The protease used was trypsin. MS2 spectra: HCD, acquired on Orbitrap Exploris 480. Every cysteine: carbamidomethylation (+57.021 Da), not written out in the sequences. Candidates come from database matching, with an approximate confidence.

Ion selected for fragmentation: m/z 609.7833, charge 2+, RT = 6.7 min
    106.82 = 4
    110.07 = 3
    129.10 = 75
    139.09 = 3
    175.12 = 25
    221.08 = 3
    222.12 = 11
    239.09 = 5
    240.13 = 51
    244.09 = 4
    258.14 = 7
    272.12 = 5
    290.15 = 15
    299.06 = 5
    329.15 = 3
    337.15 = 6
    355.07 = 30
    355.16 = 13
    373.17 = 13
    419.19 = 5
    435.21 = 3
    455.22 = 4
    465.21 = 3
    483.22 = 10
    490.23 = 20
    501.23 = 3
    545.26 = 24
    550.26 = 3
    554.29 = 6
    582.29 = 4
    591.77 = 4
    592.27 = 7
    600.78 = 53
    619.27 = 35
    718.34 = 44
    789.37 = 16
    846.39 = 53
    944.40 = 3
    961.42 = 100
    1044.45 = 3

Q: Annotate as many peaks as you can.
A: 961.42 is y9 | 846.39 is y8 | 600.78 is p-H2O(2+) | 240.13 is b2-H2O | 718.34 is y6 | 619.27 is y5 | 175.12 is y1 | 545.26 is y10(2+) | 490.23 is y4 | 789.37 is y7 | 290.15 is y2 | 355.16 is b3-H2O | 373.17 is b3 | 483.22 is b5-H2O | 258.14 is b2 | 419.19 is y3 | 582.29 is b6-H2O | 244.09 is int. DGA | 1044.45 is b10 | 501.23 is b5 | 465.21 is b9(2+) | 944.40 is y9-NH3

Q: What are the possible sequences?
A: EKDGAVEAEDR (prob. 99%)